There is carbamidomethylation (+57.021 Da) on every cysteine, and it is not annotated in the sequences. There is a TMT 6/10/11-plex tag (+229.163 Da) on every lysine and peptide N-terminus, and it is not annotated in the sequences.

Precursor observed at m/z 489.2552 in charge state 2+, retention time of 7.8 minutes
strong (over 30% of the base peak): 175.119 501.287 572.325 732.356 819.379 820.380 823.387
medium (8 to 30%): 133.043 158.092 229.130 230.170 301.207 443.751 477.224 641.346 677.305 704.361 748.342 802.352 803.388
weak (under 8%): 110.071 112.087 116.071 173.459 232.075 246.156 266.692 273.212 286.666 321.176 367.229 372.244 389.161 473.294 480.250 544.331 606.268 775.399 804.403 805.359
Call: AAEACAR
Conf.: 0.99
Elemental formula: C36[13C]4H69N12[15N]O13S
Calculated monoisotopic mass: 976.4963 Da
Precursor mass error: -0.5 ppm
Share of listed intensity explained: 54%
Bond coverage: 6 of 6
Protein match: UDP-N-acetylhexosamine pyrophosphorylase-like protein 1 (UAP1L1, Q3KQV9)
Position in protein: 53-59
Taxon: Homo sapiens
Order not shown by the fragments: none
Peak annotations: 501.287 -> b3; 572.325 -> b4; 732.356 -> b5; 175.119 -> y1; 230.170 -> intact tag; 477.224 -> y4; 677.305 -> y6; 704.361 -> a5; 301.207 -> b1; 158.092 -> y1-NH3; 133.043 -> Imm-C(cam); 229.130 -> y2-NH3; 803.388 -> b6; 372.244 -> b2; 273.212 -> a1; 389.161 -> y3-NH3; 606.268 -> y5; 473.294 -> a3; 112.087 -> Imm-R-NH3; 775.399 -> a6; 246.156 -> y2; 480.250 -> prec-H2O²⁺; 232.075 -> AC internal; 544.331 -> a4

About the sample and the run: The sample originates from Homo sapiens. Sample details: material: sperm from semen; clinical group: normal. The digest was prepared with trypsin. Tandem mass spectra were obtained on Orbitrap Fusion by means of HCD fragmentation.